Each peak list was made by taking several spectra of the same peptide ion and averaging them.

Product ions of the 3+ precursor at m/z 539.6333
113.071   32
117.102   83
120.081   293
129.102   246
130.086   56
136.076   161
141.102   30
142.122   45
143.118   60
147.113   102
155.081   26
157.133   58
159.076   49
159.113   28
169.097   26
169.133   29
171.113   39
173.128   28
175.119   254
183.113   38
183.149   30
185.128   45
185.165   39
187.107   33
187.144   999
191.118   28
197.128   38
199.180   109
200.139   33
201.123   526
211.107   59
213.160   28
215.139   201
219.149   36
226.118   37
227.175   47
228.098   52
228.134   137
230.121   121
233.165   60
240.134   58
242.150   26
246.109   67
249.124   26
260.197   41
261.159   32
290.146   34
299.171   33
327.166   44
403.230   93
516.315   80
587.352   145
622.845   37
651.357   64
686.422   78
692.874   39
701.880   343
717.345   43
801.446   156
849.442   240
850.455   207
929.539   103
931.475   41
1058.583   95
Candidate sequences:
1. TITGSVEKDVAIIDR	almost certain
Mods: none
Theoretical neutral mass: 1615.8781 Da
Protein match: Isoaspartyl dipeptidase (iadA, P39377)
Protein positions: 143-157
Species: Escherichia coli
Residues whose order the peaks leave open: T1-I2, S5-V6
Explained peaks: 175.12 -> y1+; 290.15 -> y2+; 403.23 -> y3+; 516.32 -> y4+; 587.35 -> y5+; 686.42 -> y6+; 801.45 -> y7+; 929.54 -> y8+; 1058.58 -> y9+; 622.85 -> y11++; 651.36 -> y12++; 701.88 -> y13++; 215.14 -> b2+; 931.48 -> b9+; 692.87 -> y13-H2O++; 197.13 -> b2-H2O+; 187.14 -> a2+; 143.12 -> VA-CO internal; 157.13 -> AI-CO internal; 159.08 -> TG internal; 159.11 -> SV-CO internal; 169.10 -> SV-H2O internal; 171.11 -> VA internal; 185.13 -> AI internal; 187.11 -> SV internal; 199.18 -> II-CO internal; 227.18 -> II internal; 228.10 -> TGS-H2O internal; 246.11 -> TGS internal

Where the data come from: Origin (species): Escherichia coli. Fragmentation method: HCD.